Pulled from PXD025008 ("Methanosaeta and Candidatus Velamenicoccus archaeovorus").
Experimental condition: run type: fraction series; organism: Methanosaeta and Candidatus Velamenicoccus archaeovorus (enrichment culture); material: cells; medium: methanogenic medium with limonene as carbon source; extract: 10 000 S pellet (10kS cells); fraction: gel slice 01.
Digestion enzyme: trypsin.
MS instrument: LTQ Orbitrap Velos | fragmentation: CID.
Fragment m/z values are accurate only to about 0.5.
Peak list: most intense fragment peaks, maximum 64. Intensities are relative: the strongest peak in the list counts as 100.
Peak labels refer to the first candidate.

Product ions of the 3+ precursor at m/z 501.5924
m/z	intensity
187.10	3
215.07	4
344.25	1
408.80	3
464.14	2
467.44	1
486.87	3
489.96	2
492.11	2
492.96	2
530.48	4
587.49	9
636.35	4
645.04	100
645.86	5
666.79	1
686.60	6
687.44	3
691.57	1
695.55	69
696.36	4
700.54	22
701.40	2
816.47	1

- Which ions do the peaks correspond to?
  y11(2+) 645.04; y12(2+) 695.55; y10(2+) 587.49; y12-H2O(2+) 686.60; b2 215.07; y9(2+) 530.48; y7(2+) 408.80; y8(2+) 486.87; a2 187.10; y7 816.47

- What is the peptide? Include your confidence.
  ITDNSRPLMVNDK
Estimated probability: 99%

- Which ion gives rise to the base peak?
  m/z 645.04 is due to y11(2+), that is, the last 11 residues (DNSRPLMVNDK), charge 2+.

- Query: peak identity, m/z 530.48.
  m/z 530.48 represents y9(2+), namely the last 9 residues (SRPLMVNDK), charge 2+.